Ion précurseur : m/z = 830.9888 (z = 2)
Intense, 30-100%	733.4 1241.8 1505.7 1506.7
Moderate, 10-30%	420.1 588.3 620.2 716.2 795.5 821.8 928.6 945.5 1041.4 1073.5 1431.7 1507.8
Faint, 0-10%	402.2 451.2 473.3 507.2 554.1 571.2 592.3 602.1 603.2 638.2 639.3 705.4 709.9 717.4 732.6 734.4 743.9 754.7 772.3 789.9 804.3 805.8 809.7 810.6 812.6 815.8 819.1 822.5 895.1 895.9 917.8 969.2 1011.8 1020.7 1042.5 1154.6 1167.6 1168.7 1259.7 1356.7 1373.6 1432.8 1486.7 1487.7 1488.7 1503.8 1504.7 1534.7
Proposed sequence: (tmtpro)-DSLLVIQWNIR - almost certain
Mods: a TMTpro tag on the N-terminus | Elemental formula: C70[13C]7H126N18[15N]2O20 | Theoretical neutral mass: 1659.9633 Da | Share of listed intensity explained: 46% | Backbone bonds with an ion: 9 of 10 | From protein: Myosin-7 (MYH7, P12883) | Organism: Homo sapiens
Peaks accounted for: 402.2: y3, 420.1: b1, 507.2: b2, 571.2: y4-NH3, 588.3: y4, 592.3: a3, 620.2: b3, 705.4: a4, 716.2: y5, 717.4: y5 iso1, 733.4: b4, 734.4: b4 iso1, 821.8: precursor-H2O++, 928.6: y7, 945.5: b6, 1041.4: y8, 1042.5: y8 iso1, 1073.5: b7, 1154.6: y9, 1241.8: y10, 1259.7: b8, 1356.7: b9-NH3, 1373.6: b9, 1486.7: b10, 1487.7: b10 iso1

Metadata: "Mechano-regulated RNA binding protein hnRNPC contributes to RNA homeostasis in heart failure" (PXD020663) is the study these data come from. Taxonomy: Homo sapiens. The digest was prepared with trypsin. The peptide ions were fragmented by CID; the mass spectrometer was Orbitrap Fusion Lumos. Fragment masses are of low resolution, good to about 0.5 m/z.